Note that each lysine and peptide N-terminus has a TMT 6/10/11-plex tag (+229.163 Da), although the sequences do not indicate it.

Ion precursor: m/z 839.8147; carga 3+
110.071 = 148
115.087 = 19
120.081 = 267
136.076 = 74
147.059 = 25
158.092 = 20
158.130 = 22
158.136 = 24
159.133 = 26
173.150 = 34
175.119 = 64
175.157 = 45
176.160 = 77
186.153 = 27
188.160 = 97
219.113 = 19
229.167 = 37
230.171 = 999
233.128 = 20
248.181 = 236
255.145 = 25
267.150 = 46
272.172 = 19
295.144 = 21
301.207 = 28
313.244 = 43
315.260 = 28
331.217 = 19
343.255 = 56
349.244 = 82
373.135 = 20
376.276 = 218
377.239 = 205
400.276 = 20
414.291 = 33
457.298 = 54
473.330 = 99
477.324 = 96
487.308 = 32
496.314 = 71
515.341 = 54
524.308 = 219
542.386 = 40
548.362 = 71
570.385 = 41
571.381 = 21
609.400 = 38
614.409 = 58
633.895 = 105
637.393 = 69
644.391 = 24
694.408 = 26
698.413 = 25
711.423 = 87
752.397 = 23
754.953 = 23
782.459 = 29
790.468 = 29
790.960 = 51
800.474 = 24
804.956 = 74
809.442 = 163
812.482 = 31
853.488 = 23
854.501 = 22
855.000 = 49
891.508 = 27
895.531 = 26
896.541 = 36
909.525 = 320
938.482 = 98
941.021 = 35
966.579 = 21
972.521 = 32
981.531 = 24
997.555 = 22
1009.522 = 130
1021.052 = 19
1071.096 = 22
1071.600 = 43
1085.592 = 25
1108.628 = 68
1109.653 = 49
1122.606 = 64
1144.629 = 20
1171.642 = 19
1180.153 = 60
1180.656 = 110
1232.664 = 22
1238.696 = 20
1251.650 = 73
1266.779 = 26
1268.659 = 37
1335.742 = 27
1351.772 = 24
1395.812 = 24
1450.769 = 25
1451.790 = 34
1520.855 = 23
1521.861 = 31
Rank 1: FFIGDEAIEKPTYATK, probability 99%
Calculated monoisotopic mass: 2516.4135 Da | Cleavages seen: 15 of 15 | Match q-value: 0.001 | Precursor neutral mass: 2516.422 Da
Fragment matches: 120.081 -> imm(F), 136.076 -> imm(Y), 230.171 -> tag ion, 349.244 -> a1, 373.135 -> internal GDEA, 376.276 -> y1, 377.239 -> b1, 477.324 -> y2, 487.308 -> internal EK, 496.314 -> a2, 524.308 -> b2, 548.362 -> y3, 609.400 -> a3, 633.895 -> y7(2+), 637.393 -> b3, 694.408 -> b4, 698.413 -> y8(2+), 711.423 -> y4, 754.953 -> y9(2+), 790.468 -> y10(2+), 804.956 -> b10(2+), 809.442 -> b5, 812.482 -> y5, 853.488 -> b11(2+), 855.000 -> y11(2+), 891.508 -> y6-H2O, 909.525 -> y6, 938.482 -> b6, 941.021 -> y13(2+), 981.531 -> a7, 997.555 -> y14(2+), 1009.522 -> b7, 1021.052 -> b14(2+), 1071.096 -> y15(2+), 1071.600 -> y15(2+)+i, 1122.606 -> b8, 1251.650 -> b9, 1266.779 -> y7, 1395.812 -> y8

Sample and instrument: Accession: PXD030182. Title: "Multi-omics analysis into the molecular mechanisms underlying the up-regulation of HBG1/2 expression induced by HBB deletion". The sample derives from Homo sapiens. Recorded for this sample: strain: HUDEP2; material: cells; mixed conditions: wild type and HBB knockout. Protein digestion was performed with trypsin. Spectra were acquired by HCD fragmentation; the instrument was LTQ Orbitrap.